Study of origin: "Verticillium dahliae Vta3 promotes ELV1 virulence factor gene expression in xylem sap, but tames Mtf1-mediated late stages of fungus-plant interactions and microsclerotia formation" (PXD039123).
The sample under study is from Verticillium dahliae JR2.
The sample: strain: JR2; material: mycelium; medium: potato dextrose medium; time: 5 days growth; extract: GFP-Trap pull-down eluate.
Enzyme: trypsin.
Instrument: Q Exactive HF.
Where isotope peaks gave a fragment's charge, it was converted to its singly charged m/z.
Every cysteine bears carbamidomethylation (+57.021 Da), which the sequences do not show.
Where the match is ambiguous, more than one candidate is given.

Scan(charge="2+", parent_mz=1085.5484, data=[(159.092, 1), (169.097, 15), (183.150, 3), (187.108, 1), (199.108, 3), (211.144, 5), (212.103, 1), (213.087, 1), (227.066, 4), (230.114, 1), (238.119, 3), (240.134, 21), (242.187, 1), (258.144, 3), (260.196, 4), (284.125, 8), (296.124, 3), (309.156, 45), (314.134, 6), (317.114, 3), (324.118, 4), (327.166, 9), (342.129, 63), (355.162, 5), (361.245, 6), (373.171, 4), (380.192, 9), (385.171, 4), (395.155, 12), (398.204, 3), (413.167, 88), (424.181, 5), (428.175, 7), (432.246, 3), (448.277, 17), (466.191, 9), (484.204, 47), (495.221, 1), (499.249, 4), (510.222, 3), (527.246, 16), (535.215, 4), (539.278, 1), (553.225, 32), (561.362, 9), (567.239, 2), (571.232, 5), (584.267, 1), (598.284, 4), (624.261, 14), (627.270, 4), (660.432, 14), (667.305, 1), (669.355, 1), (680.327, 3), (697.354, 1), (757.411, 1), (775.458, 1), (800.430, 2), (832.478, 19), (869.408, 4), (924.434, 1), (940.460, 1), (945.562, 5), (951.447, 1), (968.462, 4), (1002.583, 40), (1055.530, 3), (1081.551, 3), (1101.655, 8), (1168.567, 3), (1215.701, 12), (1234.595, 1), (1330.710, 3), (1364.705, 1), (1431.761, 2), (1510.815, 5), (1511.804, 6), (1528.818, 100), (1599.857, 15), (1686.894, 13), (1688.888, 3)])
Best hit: (ac)-SDPAASAPTDNVGLGDVLSTLK, 0.99
Mods: acetylation on the N-terminus
Precursor mass error: +1.0 ppm
Matched intensity: 82%
Precursor neutral mass: 2169.082 Da
Order taken from the database: S1-P3, L21-K22
Marked peaks:
y15: 1528.818
b4: 413.167
b3: 342.129
b5: 484.204
y10: 1002.583
b6-H2O: 553.225
PAA internal: 240.134
y8: 832.478
y4: 448.277
PTDNV internal: 527.246
y16: 1599.857
PA internal: 169.097
b7-H2O: 624.261
y6: 660.432
y17: 1686.894
y12: 1215.701
b4-H2O: 395.155
PAAS internal: 327.166
y5: 561.362
b5-H2O: 466.191
y11: 1101.655
DPA internal: 284.125
PTDN internal: 428.175
a3: 314.134
y3: 361.245
y15-NH3: 1511.804
y15-H2O: 1510.815
DPAA internal: 355.162
b6: 571.232
y9: 945.562
a4: 385.171
b2-H2O: 227.066
y2: 260.196
b3-H2O: 324.118
PAASA internal: 398.204
y13: 1330.710
PT internal: 199.108
y16^2: 800.430
y14: 1431.761
DP internal: 213.087
PTDNVG internal: 584.267
y7: 775.458
y2-H2O: 242.187
AAS-H2O internal: 212.103
AAS internal: 230.114